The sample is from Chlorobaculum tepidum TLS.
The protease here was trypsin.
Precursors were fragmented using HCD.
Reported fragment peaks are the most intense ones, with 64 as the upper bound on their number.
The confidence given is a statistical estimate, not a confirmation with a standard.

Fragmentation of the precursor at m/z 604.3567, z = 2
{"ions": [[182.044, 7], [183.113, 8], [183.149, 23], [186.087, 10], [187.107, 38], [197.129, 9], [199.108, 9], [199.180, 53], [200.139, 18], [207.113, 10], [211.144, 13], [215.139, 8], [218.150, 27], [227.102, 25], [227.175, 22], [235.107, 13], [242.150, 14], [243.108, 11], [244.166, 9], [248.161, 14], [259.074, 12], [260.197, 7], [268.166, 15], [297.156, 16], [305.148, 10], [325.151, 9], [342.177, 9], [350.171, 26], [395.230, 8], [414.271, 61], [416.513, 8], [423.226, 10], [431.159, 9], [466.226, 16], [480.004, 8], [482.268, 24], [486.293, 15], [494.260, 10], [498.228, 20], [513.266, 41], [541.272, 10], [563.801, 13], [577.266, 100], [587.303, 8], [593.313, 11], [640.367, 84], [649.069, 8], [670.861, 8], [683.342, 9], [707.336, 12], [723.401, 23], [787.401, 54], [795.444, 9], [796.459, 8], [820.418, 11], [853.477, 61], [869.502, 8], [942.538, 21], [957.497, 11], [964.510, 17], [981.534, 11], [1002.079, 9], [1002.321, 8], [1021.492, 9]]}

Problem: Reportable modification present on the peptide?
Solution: Negative.

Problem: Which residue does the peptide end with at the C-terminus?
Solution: Residue: lysine (K).

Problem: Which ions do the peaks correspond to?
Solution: [(218.150, "y2"), (414.271, "y4"), (640.367, "y6"), (796.459, "y8"), (853.477, "y9"), (981.534, "y10"), (227.175, "b2"), (200.139, "y2-H2O"), (964.510, "y10-NH3"), (482.268, "y10-H2O 2+"), (395.230, "b4-NH3"), (199.180, "a2"), (243.108, "internal QGG"), (268.166, "internal PVA"), (342.177, "internal QGGV"), (423.226, "internal VPEP"), (494.260, "internal PEPVA")]

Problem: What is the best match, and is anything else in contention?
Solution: ILQGGVPEPVAK 0.99

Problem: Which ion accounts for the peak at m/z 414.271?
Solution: The peak at m/z 414.271 comes from y4, that is, the last 4 residues (PVAK), charge 1+.

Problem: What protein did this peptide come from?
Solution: Glycosyl transferase (CT0216, Q8KFV4), residues 227 to 238.